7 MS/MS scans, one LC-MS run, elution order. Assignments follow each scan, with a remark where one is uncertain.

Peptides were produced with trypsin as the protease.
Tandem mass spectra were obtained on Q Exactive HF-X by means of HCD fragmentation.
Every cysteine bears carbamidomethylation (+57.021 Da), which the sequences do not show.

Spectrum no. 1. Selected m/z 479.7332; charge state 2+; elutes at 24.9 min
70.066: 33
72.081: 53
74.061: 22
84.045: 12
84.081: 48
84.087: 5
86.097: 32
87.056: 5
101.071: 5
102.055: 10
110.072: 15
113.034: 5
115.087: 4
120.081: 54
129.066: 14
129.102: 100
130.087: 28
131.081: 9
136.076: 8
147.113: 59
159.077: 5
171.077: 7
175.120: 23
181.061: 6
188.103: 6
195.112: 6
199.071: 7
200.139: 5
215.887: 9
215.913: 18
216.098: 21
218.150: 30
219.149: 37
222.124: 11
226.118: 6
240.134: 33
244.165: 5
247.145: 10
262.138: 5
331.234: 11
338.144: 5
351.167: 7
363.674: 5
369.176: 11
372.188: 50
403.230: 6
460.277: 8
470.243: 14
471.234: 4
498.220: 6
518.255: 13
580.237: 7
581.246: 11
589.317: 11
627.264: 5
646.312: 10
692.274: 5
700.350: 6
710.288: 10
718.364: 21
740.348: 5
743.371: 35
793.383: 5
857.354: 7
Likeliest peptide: TNPQN[Deamidated]LDR
Certainty: 98%
Competing matches: -
Mods: deamidation on N5
Chemical formula: C38H63N13O16
Order not fixed by the main ion series: T1-N2, L6-D7
Labelled peaks: immonium P (70.066) | a1 (74.061) | immonium Q-NH3 (84.045) | immonium L/I (86.097) | immonium N (87.056) | immonium Q (101.071) | y1 (175.120) | a2 (188.103) | b2-NH3 (199.071) | b2 (216.098) | y6-NH3²⁺ (363.674) | y6²⁺ (372.188) | y3 (403.230) | y4 (518.255) | y5 (646.312) | y6 (743.371)

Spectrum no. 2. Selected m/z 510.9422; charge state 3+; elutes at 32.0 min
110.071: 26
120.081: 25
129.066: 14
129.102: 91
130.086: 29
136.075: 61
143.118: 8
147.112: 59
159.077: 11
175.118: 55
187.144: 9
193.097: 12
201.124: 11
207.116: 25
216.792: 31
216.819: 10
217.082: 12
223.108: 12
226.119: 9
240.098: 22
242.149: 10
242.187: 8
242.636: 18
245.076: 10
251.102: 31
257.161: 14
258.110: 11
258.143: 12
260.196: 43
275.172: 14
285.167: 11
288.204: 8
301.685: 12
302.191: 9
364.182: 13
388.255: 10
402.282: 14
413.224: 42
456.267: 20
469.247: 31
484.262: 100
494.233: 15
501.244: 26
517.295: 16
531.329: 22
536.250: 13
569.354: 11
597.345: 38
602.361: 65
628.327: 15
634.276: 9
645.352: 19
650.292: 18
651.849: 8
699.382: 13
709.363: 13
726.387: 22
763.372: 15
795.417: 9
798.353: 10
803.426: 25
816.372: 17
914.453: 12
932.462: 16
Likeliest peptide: RQQALESAQEIQK via the M+2 peak
Certainty: 99%
Competing matches: -
Mods: none
Chemical formula: C63H109N21O23
Order not fixed by the main ion series: R1-Q2, S7-A8
Labelled peaks: y1-H2O (129.102) | y1-NH3 (130.086) | y1 (147.112) | b3²⁺ (207.116) | b4²⁺ (242.636) | y2-H2O (257.161) | y2-NH3 (258.143) | y2 (275.172) | b2 (285.167) | y3 (388.255) | b3 (413.224) | a4 (456.267) | b4 (484.262) | y4 (517.295) | a5 (569.354) | b5 (597.345) | y5-NH3 (628.327) | y5 (645.352) | b6-NH3 (709.363) | b6 (726.387) | b7-H2O (795.417) | y7 (803.426) | y8-H2O (914.453) | y8 (932.462)

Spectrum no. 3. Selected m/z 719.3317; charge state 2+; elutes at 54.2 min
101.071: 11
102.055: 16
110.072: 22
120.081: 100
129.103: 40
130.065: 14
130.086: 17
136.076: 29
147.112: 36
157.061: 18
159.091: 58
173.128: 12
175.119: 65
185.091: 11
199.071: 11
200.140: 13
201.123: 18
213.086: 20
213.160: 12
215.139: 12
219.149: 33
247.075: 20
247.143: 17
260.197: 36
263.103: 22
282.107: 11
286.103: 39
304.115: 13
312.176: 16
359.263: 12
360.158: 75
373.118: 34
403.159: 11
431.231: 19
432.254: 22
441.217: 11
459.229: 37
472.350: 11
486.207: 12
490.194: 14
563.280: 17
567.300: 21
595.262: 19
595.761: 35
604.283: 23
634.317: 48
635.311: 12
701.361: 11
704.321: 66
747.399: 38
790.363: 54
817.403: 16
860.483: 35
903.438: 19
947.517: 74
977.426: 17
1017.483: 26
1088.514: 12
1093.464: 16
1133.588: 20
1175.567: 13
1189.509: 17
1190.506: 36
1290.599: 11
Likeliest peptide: VFPDCLPESSER via the M+2 peak
Certainty: 70%
Competing matches: -
Labelled peaks: immonium E (102.055) | immonium F (120.081) | y1 (175.119) | a2 (219.149) | b2 (247.143) | int ESS-H2O (286.103) | int ESS (304.115) | int FPD (360.158) | int PDC (373.118) | a4 (431.231) | b4-H2O (441.217) | b4 (459.229) | y10²⁺ (595.262) | y10²⁺ 13C (595.761) | y6 (704.321) | y7 (817.403) | y8 (977.426) | y10 (1189.509) | y10 13C (1190.506)

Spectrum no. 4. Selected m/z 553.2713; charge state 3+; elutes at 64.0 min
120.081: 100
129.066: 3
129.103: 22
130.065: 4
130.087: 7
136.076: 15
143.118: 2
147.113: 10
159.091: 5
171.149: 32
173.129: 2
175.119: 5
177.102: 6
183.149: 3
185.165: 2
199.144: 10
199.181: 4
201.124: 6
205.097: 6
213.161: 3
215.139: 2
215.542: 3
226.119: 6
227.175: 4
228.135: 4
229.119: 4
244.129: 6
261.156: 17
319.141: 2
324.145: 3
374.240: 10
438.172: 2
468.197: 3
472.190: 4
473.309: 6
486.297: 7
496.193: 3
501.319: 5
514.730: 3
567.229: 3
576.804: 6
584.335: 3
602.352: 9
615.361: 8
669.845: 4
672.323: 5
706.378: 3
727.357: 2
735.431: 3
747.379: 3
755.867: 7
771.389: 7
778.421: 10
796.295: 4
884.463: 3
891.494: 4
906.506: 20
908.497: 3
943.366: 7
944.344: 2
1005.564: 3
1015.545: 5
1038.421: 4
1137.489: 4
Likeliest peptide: FGHWN[Deamidated]ANDIEVLNK
Certainty: 90%
Competing matches: FGHWNAN[Deamidated]DIEVLNK (5%)
These differ only in where the modification sits.
Mods: deamidation on N5
Chemical formula: C75H108N20O23
Order not fixed by the main ion series: H3-N5, A6-D8
Labelled peaks (top candidate): immonium F (120.081) | y1-H2O (129.103) | y1-NH3 (130.087) | y1 (147.113) | immonium W (159.091) | a2 (177.102) | int VL-CO (185.165) | int DI-CO (201.124) | b2 (205.097) | int VL (213.161) | int LN (228.135) | int DI (229.119) | y2-NH3 (244.129) | y2 (261.156) | b3-H2O (324.145) | y3 (374.240) | b8²⁺ (472.190) | y4 (473.309) | int GHWN[Deamidated] (496.193) | y5-H2O (584.335) | y5 (602.352) | y12²⁺ (727.357) | y13²⁺ (755.867) | b8 (943.366) | y9 (1015.545)

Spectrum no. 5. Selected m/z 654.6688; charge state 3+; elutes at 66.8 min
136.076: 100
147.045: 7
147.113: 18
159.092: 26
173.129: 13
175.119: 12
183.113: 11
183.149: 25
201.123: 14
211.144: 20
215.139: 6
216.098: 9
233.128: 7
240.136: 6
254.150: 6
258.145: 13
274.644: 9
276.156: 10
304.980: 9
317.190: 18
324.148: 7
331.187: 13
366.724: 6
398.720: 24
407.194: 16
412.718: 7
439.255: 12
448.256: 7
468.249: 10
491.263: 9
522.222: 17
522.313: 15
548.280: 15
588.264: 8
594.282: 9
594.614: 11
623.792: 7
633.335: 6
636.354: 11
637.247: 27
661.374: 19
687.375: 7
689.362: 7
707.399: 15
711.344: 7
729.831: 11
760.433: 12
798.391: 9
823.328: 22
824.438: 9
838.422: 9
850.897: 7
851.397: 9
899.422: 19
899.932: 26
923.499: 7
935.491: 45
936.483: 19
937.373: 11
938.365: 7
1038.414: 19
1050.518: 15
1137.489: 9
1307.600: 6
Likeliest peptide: ISANSDPLLDPMANPHIR via the M+1 peak
Certainty: 99%
Competing matches: -
Mods: none
Chemical formula: C84H137N25O27S
Order not fixed by the main ion series: I1-S2, A3-D6, P7-L8, P15-I17
Labelled peaks: a2 (173.129) | y1 (175.119) | b2-H2O (183.113) | b2 (201.123) | b3-H2O (254.150) | int DPLL (439.255) | y8²⁺ (468.249) | y4 (522.313) | b6 (588.264) | y5 (636.354) | y12²⁺ (687.375) | y6 (707.399) | b8 (798.391) | y7 (838.422) | y8 (935.491) | y9 (1050.518)

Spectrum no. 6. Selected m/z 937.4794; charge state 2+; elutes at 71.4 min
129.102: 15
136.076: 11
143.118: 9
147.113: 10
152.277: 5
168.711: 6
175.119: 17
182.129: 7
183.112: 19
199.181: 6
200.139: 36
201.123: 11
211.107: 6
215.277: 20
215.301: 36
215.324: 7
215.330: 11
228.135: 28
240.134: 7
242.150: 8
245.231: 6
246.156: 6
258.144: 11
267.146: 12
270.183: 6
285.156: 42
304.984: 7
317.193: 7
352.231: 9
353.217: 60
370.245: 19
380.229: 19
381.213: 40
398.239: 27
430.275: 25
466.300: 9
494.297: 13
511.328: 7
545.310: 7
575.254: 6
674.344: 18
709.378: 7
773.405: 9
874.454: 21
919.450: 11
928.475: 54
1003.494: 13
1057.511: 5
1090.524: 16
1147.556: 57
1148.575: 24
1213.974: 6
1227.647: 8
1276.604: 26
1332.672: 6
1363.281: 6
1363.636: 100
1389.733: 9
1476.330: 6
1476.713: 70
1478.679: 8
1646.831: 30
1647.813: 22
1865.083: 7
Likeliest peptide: unknown

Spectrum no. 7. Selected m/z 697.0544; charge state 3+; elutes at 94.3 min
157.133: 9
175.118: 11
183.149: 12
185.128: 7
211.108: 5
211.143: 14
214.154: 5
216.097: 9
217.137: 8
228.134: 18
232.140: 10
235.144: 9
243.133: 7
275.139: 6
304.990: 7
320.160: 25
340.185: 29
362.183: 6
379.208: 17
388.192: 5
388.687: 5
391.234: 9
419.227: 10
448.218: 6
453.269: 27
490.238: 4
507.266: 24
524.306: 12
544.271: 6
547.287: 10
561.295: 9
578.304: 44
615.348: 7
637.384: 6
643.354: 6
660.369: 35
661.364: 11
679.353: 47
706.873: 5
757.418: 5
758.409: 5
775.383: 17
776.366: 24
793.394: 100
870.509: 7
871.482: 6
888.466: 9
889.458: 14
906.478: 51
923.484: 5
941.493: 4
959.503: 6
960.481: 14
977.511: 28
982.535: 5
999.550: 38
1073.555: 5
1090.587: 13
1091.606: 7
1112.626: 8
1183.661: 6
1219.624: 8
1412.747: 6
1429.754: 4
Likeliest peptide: VGYVQLPLQ[Deamidated]LAINTAQFGR
Certainty: 98%
Competing matches: -
Mods: deamidation on Q9
Chemical formula: C96H153N25O27
Order not fixed by the main ion series: V1-Y3
Labelled peaks: int LA-CO (157.133) | y1 (175.118) | int LP-CO (183.149) | int LA (185.128) | int LP (211.143) | int NT (216.097) | int VQ (228.134) | y2 (232.140) | int LQ[Deamidated] (243.133) | b3 (320.160) | int PLQ[Deamidated] (340.185) | y3-NH3 (362.183) | y3 (379.208) | y7-H2O²⁺ (388.192) | y7-NH3²⁺ (388.687) | a4 (391.234) | b4 (419.227) | int GYVQ (448.218) | int LPLQ[Deamidated] (453.269) | y4-NH3 (490.238) | y4 (507.266) | int PLQ[Deamidated]LA (524.306) | b5 (547.287) | y5 (578.304) | b6 (660.369) | y6 (679.353) | y13-NH3²⁺ (706.873) | b7 (757.418) | y7-H2O (775.383) | y7-NH3 (776.366) | y7 (793.394) | b8 (870.509) | y8-H2O (888.466) | y8-NH3 (889.458) | y8 (906.478) | y9-H2O (959.503) | y9-NH3 (960.481) | y9 (977.511) | b9-NH3 (982.535) | b9 (999.550) | y10 (1090.587) | b10 (1112.626) | b11 (1183.661) | y13-NH3 (1412.747)